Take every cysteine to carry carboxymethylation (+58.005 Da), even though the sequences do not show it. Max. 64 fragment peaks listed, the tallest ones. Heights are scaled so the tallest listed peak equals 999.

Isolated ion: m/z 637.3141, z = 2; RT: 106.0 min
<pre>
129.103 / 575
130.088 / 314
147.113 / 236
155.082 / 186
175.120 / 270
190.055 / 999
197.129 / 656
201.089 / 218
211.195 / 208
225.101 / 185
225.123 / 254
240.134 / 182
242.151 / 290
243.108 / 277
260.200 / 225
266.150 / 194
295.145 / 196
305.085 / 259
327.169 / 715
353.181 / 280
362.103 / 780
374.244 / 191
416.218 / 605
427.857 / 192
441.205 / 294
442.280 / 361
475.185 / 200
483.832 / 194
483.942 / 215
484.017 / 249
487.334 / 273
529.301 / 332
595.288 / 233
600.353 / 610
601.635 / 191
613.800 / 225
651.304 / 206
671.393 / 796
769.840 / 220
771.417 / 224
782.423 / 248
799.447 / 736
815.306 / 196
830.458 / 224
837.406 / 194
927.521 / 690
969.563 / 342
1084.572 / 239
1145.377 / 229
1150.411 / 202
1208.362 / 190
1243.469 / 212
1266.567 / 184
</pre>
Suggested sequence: [Acetyl]-M[Oxidation]DGLQASAGPLR
Est. probability: 99%
Mods: acetylation on the N-terminus and oxidation on M1; Molecular formula: C52H88N16O19S; Error: +0.3 ppm; Cleavages seen: 8 of 11; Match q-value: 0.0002; Order not shown by the fragments: S7-A8, G9-L11
Assignments: {"b1": 190.055, "y7": 671.393, "b3": 362.103, "y8": 799.447, "y6": 600.353, "y4": 442.280, "y10": 969.563, "y1": 175.120, "b2": 305.085, "y8-NH3": 782.423, "y11": 1084.572, "b4": 475.185}

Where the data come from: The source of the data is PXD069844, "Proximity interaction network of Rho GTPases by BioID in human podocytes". Species: Homo sapiens. Sample details: material: immortalized podocytes, streptavidin pulldown; treatment: BioID bait Cdc42; genotype: nucleotide-free mutant. The proteins were cleaved with trypsin. Note that the instrument was Orbitrap Fusion.